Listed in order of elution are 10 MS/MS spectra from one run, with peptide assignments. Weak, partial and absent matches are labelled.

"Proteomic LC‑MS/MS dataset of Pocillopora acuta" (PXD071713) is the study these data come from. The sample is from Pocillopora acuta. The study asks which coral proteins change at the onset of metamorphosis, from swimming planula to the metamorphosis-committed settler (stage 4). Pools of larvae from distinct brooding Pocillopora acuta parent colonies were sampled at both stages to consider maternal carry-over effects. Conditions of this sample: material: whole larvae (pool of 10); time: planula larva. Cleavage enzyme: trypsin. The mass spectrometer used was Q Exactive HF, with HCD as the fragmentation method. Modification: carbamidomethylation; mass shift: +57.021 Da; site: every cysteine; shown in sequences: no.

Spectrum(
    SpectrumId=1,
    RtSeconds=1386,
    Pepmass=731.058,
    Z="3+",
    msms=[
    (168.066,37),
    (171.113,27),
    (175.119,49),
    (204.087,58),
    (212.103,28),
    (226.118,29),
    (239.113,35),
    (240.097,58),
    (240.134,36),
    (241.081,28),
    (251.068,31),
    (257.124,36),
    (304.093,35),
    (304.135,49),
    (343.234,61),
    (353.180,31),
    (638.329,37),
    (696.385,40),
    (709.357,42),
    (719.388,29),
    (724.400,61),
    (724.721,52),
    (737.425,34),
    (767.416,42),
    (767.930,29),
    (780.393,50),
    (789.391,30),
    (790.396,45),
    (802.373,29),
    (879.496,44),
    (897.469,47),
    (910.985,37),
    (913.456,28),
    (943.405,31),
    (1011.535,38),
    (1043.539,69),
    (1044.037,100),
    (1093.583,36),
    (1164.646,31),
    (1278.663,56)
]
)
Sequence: QQLGTQAALNADVAAHEKPVK with an M+2 precursor - probable, 85% / something unlisted - unlikely, 15%
Assignments: 171.113 LG internal; 239.113 b(2)-H2O; 240.097 b(2)-NH3; 257.124 b(2); 343.234 y(3); 353.180 b(3)-NH3; 638.329 b(6)-H2O; 696.385 y(13) 2+; 709.357 b(7)-H2O; 724.400 precursor-H2O 3+; 724.721 precursor-NH3 3+; 737.425 y(6); 767.416 y(15) 2+; 780.393 b(8)-H2O; 879.496 y(8); 1093.583 y(10); 1164.646 y(11); 1278.663 y(12)

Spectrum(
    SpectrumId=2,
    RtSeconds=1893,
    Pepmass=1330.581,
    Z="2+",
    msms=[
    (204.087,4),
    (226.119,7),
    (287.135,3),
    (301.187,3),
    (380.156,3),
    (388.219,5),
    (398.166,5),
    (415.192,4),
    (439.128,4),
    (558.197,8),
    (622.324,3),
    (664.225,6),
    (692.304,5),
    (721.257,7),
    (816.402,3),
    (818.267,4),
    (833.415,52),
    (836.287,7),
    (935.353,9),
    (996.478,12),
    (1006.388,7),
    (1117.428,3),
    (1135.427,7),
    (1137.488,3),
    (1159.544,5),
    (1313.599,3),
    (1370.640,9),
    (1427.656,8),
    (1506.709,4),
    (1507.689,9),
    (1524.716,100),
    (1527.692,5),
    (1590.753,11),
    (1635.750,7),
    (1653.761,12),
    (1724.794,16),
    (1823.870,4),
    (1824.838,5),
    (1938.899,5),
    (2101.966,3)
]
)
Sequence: DGPQCYDVAEPGPNYYPNSFSGPK with an M+1 precursor - confident, 99%
Assignments: 226.119 PQ internal; 301.187 y(3); 380.156 b(4)-H2O; 388.219 y(4); 398.166 b(4); 439.128 CYD internal; 558.197 b(5); 622.324 y(6); 692.304 PGPNYY internal; 721.257 b(6); 816.402 y(8)-NH3; 818.267 b(7)-H2O; 833.415 y(8); 836.287 b(7); 935.353 b(8); 996.478 y(9); 1006.388 b(9); 1117.428 b(10)-H2O; 1135.427 b(10); 1159.544 y(10); 1370.640 y(12); 1427.656 y(13); 1506.709 y(14)-H2O; 1507.689 y(14)-NH3; 1524.716 y(14); 1635.750 y(15)-H2O; 1653.761 y(15); 1724.794 y(16); 1823.870 y(17); 1938.899 y(18); 2101.966 y(19)

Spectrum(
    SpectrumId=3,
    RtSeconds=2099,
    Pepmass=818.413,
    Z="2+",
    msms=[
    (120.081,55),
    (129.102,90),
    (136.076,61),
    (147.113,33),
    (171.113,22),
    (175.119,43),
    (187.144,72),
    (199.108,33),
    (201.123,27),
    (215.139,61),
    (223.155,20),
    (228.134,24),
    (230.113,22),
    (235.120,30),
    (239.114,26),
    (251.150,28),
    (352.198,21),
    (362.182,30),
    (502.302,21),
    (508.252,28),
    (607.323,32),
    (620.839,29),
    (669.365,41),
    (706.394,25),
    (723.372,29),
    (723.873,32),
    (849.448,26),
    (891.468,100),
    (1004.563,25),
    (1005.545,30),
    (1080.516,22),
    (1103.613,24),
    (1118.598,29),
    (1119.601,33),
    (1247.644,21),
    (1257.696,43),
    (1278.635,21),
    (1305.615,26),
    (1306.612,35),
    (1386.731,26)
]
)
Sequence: TSPTENLGQVVFGER with an M+2 precursor - confident, 99%
Assignments: 120.081 Imm-F; 175.119 y(1); 508.252 y(4); 607.323 y(5); 706.394 y(6); 723.372 y(13) 2+; 723.873 y(13) 2+ 13C; 891.468 y(8); 1004.563 y(9); 1118.598 y(10); 1119.601 y(10) 13C; 1247.644 y(11)

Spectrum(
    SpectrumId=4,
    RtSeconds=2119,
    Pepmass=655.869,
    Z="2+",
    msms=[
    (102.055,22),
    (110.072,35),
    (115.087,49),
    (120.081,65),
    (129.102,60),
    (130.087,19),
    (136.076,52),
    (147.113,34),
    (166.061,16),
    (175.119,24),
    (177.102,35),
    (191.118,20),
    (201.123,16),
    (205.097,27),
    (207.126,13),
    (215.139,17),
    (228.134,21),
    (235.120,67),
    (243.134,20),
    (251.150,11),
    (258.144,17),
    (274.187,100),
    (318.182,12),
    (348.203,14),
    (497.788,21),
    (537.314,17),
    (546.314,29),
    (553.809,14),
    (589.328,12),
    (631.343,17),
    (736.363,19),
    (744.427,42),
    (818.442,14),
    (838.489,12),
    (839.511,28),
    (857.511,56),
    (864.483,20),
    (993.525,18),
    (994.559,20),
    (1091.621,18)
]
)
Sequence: AFPHLLIEDVR with an M+1 precursor - confident, 99%
Assignments: 102.055 Imm-E; 110.072 Imm-H; 120.081 Imm-F; 175.119 y(1); 191.118 a(2); 207.126 PH-CO internal; 215.139 IE-CO internal; 235.120 PH internal; 243.134 IE internal; 251.150 HL internal; 274.187 y(2); 348.203 PHL internal; 497.788 y(8) 2+; 537.314 y(9)-H2O 2+; 546.314 y(9) 2+; 631.343 y(5); 744.427 y(6); 857.511 y(7); 1091.621 y(9)

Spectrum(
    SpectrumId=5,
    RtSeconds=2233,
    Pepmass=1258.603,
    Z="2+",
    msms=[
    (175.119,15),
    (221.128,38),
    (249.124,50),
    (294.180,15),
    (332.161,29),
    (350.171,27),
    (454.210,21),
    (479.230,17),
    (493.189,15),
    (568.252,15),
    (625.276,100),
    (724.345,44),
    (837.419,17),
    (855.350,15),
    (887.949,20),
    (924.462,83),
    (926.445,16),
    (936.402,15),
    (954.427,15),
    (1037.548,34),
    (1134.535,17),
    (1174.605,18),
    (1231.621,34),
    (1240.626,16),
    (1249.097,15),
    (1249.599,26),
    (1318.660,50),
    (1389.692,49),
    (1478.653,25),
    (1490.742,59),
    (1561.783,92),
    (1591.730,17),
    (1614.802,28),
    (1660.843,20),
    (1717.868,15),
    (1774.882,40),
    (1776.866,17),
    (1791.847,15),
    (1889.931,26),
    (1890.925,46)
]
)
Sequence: TFTFEDGGVATASGHISLVGNCFK with an M+1 precursor - confident, 99%
Assignments: 221.128 a(2); 249.124 b(2); 294.180 y(2); 332.161 b(3)-H2O; 350.171 b(3); 454.210 y(3); 479.230 b(4)-H2O; 568.252 y(4); 625.276 y(5); 724.345 y(6); 837.419 y(7); 855.350 b(8); 887.949 y(18) 2+; 924.462 y(8); 936.402 b(9)-H2O; 954.427 b(9); 1037.548 y(9); 1174.605 y(10); 1231.621 y(11); 1249.097 precursor-H2O 2+; 1249.599 precursor-NH3 2+; 1318.660 y(12); 1389.692 y(13); 1478.653 b(15); 1490.742 y(14); 1561.783 y(15); 1591.730 b(16); 1660.843 y(16); 1717.868 y(17); 1774.882 y(18); 1791.847 b(18); 1889.931 y(19); 1890.925 b(19)

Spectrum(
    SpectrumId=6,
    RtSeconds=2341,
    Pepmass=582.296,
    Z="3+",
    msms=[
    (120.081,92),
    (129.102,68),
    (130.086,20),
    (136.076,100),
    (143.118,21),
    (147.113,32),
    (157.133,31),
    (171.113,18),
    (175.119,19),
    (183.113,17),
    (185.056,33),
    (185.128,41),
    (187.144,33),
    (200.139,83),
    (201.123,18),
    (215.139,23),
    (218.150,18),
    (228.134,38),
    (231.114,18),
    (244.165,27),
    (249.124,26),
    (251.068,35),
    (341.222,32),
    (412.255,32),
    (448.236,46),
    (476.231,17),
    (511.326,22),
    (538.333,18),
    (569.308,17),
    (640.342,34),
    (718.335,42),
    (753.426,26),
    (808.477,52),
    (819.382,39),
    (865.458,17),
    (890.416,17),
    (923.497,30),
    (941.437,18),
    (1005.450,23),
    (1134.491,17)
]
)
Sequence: NLLAVVEDATNQEEAK with an M+1 precursor - confident, 99%
Assignments: 129.102 y(1)-H2O; 130.086 y(1)-NH3; 147.113 y(1); 200.139 a(2); 201.123 y(2)-NH3; 218.150 y(2); 228.134 b(2); 341.222 b(3); 412.255 b(4); 476.231 y(4); 511.326 b(5); 718.335 y(6); 819.382 y(7); 890.416 y(8); 1005.450 y(9); 1134.491 y(10)

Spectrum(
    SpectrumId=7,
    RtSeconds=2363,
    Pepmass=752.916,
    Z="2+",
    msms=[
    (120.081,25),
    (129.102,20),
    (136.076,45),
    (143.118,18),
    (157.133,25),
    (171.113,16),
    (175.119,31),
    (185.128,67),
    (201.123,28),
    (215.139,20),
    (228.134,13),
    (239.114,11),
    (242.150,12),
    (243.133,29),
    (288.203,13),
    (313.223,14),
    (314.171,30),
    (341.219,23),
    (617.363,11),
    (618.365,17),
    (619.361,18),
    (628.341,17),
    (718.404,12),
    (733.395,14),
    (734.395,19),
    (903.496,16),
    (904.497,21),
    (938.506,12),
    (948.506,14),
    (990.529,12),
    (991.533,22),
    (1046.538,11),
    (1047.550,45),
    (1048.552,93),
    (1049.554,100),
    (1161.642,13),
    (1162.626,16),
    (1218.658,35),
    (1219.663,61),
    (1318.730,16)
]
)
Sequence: IEALQMVVTEEIK with an M+2 precursor - possible, 60% / KATNVRFSPSLER - unlikely, 10% / something unlisted - unlikely, 30%
Another sequence also explains some of the peaks.
Assignments under the best match: 129.102 y(1)-H2O; 215.139 a(2); 243.133 b(2); 314.171 b(3); 718.404 y(6); 948.506 y(8)

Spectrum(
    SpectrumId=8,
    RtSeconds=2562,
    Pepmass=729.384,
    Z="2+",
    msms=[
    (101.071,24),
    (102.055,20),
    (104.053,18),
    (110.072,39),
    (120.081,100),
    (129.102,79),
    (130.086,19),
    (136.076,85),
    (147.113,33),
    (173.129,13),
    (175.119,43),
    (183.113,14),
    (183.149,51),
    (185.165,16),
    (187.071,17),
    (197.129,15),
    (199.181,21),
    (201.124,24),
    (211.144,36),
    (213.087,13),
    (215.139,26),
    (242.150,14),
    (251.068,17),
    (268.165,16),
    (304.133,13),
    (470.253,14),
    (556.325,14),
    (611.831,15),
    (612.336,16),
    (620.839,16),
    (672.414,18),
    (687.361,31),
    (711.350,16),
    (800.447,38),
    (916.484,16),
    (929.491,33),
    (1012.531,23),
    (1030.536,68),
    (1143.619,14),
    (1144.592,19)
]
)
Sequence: EGLEDQLLADVVR with an M+1 precursor - unlikely, 20% / LGELEQELRNTR - unlikely, 15% / something unlisted - likely, 65%
Another sequence also explains some of the peaks.
Assignments under the best match: 101.071 Imm-Q; 102.055 a(1); 175.119 y(1); 187.071 b(2); 672.414 y(6)

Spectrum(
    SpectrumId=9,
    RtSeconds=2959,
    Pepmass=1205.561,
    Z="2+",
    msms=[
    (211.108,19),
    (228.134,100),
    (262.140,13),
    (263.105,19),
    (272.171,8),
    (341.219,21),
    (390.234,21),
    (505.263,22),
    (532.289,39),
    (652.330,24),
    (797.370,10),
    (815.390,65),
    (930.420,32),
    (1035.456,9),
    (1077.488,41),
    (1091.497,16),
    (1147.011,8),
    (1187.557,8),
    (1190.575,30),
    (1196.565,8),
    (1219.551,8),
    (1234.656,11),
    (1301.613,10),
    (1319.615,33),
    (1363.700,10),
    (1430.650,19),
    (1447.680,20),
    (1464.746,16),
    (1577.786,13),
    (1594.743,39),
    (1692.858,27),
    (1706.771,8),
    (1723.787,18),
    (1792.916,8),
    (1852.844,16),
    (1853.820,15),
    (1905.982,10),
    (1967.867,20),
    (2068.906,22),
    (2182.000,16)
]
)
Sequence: VQLTDEEFQELFDYFDKDK with an M+1 precursor - confident, 99%
Assignments: 211.108 b(2)-NH3; 228.134 b(2); 262.140 y(2); 263.105 FD internal; 341.219 b(3); 390.234 y(3); 505.263 y(4); 652.330 y(5); 797.370 b(7)-H2O; 815.390 b(7); 930.420 y(7); 1077.488 y(8); 1091.497 y(17) 2+; 1147.011 y(18)-NH3 2+; 1190.575 y(9); 1196.565 precursor-NH3 2+; 1219.551 b(10); 1301.613 y(10)-H2O; 1319.615 y(10); 1430.650 y(11)-NH3; 1447.680 y(11); 1594.743 b(13); 1706.771 y(13)-NH3; 1723.787 y(13); 1852.844 y(14); 1967.867 y(15); 2068.906 y(16); 2182.000 y(17)

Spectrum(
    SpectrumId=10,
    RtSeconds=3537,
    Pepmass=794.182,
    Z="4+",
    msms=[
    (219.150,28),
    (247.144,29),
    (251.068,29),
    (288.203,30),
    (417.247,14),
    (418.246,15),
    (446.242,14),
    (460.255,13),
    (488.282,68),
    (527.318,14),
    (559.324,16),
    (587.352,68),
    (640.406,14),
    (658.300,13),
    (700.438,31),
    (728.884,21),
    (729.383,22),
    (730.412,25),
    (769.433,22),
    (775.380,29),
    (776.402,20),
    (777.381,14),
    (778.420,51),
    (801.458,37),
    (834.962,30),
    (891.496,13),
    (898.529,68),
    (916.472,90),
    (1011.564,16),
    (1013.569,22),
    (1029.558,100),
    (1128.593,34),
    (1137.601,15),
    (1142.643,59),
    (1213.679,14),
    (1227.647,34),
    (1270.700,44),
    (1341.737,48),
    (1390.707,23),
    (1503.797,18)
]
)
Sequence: AKLDVLEEITDYLIVAEKDDPTLVAELR with an M+2 precursor - confident, 99%
Assignments: 288.203 y(2); 417.247 y(3); 488.282 y(4); 527.318 b(5); 587.352 y(5); 640.406 b(6); 700.438 y(6); 728.884 y(13) 2+; 729.383 y(13) 2+ 13C; 769.433 b(7); 778.420 y(14) 2+; 834.962 y(15) 2+; 891.496 y(16) 2+; 898.529 y(8); 1011.564 b(9); 1013.569 y(9); 1128.593 y(10); 1137.601 b(20) 2+; 1227.647 b(11); 1390.707 b(12); 1503.797 b(13)